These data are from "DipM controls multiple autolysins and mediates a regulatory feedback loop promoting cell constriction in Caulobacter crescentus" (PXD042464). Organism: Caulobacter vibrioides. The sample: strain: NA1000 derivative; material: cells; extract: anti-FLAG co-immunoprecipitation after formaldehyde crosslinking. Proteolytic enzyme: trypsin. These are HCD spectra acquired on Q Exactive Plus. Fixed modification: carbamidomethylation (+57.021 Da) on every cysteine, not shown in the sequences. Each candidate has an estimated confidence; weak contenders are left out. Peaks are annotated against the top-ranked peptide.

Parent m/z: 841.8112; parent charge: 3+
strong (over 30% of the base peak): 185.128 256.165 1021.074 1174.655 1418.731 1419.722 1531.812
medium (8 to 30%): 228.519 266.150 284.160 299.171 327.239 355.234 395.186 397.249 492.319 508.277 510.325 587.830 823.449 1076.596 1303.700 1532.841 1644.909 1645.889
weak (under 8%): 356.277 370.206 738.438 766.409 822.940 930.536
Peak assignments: 256.165 [b3]; 185.128 [b2]; 1174.655 [y11]; 1021.074 [y19^2+]; 1531.812 [y14]; 1418.731 [y13]; 355.234 [b4]; 1303.700 [y12]; 284.160 [internal-PSV]; 327.239 [a4]; 510.325 [internal-PSVLL]; 266.150 [internal-PSV-H2O]; 299.171 [internal-AVQ]; 1644.909 [y15]; 587.830 [y11^2+]; 766.409 [y14^2+]; 930.536 [y9]
Putative IDs:
- ALAVQPSVLLLDEPFGALDATVRK | fairly confident
Elemental formula: C115H191N29O34 | Intensity explained: 76% | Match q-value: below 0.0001 | Taxon: Caulobacter vibrioides | Observed mass: 2522.412 Da | Residues whose order the peaks leave open: A1-L2, P6-L9, P14-F15, G16-K24